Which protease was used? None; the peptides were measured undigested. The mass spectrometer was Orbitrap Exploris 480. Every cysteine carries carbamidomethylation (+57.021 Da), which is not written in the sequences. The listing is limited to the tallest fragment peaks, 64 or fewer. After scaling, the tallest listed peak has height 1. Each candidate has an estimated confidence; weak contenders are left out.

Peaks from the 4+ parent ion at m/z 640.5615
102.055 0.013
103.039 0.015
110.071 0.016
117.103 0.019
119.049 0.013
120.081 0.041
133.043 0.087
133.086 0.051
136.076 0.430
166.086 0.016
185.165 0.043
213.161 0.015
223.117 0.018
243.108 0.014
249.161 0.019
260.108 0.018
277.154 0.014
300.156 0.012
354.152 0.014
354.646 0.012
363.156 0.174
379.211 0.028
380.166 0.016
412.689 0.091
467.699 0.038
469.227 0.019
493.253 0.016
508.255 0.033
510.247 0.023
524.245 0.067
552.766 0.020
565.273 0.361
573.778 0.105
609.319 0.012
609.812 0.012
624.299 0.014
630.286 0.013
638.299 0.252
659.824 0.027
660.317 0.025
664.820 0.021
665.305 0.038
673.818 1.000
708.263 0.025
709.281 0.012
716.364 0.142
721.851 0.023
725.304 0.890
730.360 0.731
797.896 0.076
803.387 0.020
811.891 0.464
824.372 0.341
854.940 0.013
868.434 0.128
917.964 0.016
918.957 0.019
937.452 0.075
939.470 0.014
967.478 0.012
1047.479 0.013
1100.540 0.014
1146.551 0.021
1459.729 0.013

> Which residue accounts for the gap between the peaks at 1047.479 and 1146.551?
For a gap of 99.072, the match is valine (V), with residue mass 99.068.

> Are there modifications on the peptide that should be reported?
Nope.

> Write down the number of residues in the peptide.
Peptide length = 22 residues.

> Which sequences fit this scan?
NQHLCGSHLVEALYLVCGERGF [high]

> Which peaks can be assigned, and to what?
166.086	y1 +F
379.211	y3 +RG
508.255	y4 +E
565.273	y5 +G
725.304	y6 +C
363.156	y6^2
824.372	y7 +V
412.689	y7^2
937.452	y8 +L
469.227	y8^2
243.108	b2 +NQ
380.166	b3 +H
493.253	b4 +L
467.699	b8^2
1047.479	b9 +L
524.245	b9^2
1146.551	b10 +V
573.778	b10^2
638.299	b11^2 +E
673.818	b12^2 +A
730.360	b13^2 +L
811.891	b14^2 +Y
868.434	b15^2 +L
917.964	b16^2 +V
354.152	y6-H2O^2
354.646	y6-NH3^2
665.305	b12-NH3^2
721.851	b13-NH3^2
803.387	b14-NH3^2
185.165	LV-CO internal
213.161	LV internal
249.161	LY-CO internal
260.108	VC internal
277.154	LY internal
300.156	VEA internal
102.055	imm. E
110.071	imm. H
120.081	imm. F
133.043	imm. C(cam)
136.076	imm. Y

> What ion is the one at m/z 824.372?
m/z 824.372 is labelled y7, which refers to the last 7 residues (VCGERGF), charge 1+.

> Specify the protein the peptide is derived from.
Insulin, isoform 2 (INS-IGF2, F8WCM5), residues 27 to 48 (shared; other genes: 1).

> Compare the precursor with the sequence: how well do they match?
Computed m/z 640.5612, giving +0.4 ppm error.

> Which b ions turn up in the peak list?
b2, b3, b4, b8, b9, b10, b11, b12, b13, b14, b15 and b16.